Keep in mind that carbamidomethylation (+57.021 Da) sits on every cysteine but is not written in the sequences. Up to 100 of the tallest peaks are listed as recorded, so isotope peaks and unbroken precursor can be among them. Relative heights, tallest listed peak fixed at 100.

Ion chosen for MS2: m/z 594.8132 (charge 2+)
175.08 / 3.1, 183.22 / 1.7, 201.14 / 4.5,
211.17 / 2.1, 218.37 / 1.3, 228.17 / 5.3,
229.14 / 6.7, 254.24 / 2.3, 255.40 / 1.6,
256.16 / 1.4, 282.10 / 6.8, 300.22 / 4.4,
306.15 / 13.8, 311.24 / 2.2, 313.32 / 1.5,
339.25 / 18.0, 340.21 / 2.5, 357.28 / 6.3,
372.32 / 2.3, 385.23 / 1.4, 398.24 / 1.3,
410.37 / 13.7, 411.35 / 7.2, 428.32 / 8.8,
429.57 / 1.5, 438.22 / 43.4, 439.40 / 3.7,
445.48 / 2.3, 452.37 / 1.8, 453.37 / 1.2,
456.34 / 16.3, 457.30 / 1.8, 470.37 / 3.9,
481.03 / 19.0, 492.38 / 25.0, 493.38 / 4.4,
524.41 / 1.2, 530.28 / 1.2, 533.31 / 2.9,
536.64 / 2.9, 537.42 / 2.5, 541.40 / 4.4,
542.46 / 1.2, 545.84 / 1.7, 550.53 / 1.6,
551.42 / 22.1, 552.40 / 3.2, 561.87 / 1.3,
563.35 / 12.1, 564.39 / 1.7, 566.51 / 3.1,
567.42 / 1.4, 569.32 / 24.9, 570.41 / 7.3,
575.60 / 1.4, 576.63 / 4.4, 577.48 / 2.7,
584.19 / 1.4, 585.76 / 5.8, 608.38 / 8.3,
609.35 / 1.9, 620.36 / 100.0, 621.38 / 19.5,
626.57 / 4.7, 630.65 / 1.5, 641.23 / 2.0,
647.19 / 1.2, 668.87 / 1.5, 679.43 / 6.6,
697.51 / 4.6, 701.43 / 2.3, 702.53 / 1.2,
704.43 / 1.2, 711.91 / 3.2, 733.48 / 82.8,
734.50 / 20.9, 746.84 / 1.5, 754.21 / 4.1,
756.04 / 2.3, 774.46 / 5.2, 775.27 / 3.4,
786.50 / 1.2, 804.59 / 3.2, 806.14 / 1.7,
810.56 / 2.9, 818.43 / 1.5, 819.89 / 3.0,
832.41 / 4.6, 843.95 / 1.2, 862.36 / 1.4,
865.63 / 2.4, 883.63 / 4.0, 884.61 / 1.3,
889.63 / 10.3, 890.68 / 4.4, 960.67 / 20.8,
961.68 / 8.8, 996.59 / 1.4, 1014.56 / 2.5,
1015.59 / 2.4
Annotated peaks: y(1) 175.08, y(2) 306.15, y(3) 492.38, y(4) 563.35, y(5) 620.36, y(6) 733.48, y(7) 832.41, y(8) 889.63, y(9) 960.67, y(9)²⁺ 481.03, b(2) 229.14, b(3) 300.22, b(4) 357.28, b(5) 456.34, b(6) 569.32, b(7) 626.57, b(8) 697.51, b(9) 883.63, b(10) 1014.56, b(2)-H2O 211.17, b(3)-H2O 282.10, b(4)-H2O 339.25, b(5)-H2O 438.22, b(6)-H2O 551.42, b(7)-H2O 608.38, b(8)-H2O 679.43, b(9)-H2O 865.63, a(2) 201.14, a(5) 428.32, b(5)-H2O isotope 439.40, b(5) isotope 457.30, y(3) isotope 493.38, b(6)-H2O isotope 552.40, y(4) isotope 564.39, b(6) isotope 570.41, b(7)-H2O isotope 609.35, y(5) isotope 621.38, y(6) isotope 734.50, b(9) isotope 884.61, y(8) isotope 890.68, y(9) isotope 961.68
Proposed peptides:
1. EVAGVLGAWMR (0.99)
Modifications: none
Elemental formula: C53H85N15O14S
Calculated mass: 1187.6121 Da
Error: -0.2 ppm
Share of listed intensity explained: 79%
Bonds covered: 9 of 10
Observed mass: 1187.612 Da

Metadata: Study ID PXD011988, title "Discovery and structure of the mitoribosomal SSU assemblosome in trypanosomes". The biological source of the sample is Trypanosoma brucei brucei TREU927. Sample details: strain: TREU927; material: affinity-purified mitoribosomal small subunit assembly intermediate. Peptides were produced with trypsin as the protease. MS instrument: LTQ Orbitrap Elite. The fragment scans are low resolution (about ±0.5 m/z).